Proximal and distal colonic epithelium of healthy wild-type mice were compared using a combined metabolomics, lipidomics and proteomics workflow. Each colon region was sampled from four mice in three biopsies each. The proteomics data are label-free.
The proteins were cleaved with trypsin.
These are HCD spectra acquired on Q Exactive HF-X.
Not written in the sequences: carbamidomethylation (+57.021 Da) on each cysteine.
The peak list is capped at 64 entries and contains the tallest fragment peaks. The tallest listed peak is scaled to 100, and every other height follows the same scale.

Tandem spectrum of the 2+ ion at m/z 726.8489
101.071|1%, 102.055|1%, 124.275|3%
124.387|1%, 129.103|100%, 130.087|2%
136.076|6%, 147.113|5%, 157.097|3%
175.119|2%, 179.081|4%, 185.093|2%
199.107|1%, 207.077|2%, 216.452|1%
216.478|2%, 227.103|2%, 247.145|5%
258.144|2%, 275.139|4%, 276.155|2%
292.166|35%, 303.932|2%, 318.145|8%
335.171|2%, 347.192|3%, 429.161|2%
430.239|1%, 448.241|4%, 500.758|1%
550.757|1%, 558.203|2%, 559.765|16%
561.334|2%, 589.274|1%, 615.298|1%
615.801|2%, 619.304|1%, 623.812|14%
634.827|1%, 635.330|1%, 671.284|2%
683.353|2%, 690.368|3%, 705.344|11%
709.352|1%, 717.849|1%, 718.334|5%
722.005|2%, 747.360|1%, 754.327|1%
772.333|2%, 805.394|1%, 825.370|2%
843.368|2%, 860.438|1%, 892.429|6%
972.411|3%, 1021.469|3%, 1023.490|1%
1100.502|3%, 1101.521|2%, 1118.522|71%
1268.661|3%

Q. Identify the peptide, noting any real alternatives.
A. (+43.01)-YKPESDELTAEK
Chance of being right: 85%

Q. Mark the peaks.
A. 147.113 (y1), 276.155 (y2), 347.192 (y3), 448.241 (y4), 690.368 (y6), 805.394 (y7), 892.429 (y8), 1021.469 (y9), 1118.522 (y10), 559.765 (y10++), 623.812 (y11++), 207.077 (b1), 335.171 (b2), 589.274 (b10++), 129.103 (y1-H2O), 130.087 (y1-NH3), 258.144 (y2-H2O), 1100.502 (y10-H2O), 550.757 (y10-H2O++), 615.298 (y11-NH3++), 318.145 (b2-NH3), 179.081 (a1), 718.334 (parent-NH3++), 199.107 (int. PE-CO), 227.103 (int. PE), 429.161 (int. PESD), 558.203 (int. PESDE), 671.284 (int. PESDEL), 102.055 (imm E), 136.076 (imm Y), 615.801 (y11-NH3++ M+1)

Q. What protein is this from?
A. Protein disulfide-isomerase (P4hb, P09103), residues 329 to 340.

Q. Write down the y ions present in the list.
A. y1, y2, y3, y4, y6, y7, y8, y9, y10 and y11.

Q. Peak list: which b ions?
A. b1, b2 and b10.

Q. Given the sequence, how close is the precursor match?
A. The calculated m/z is 726.8463, so the error is +3.6 ppm.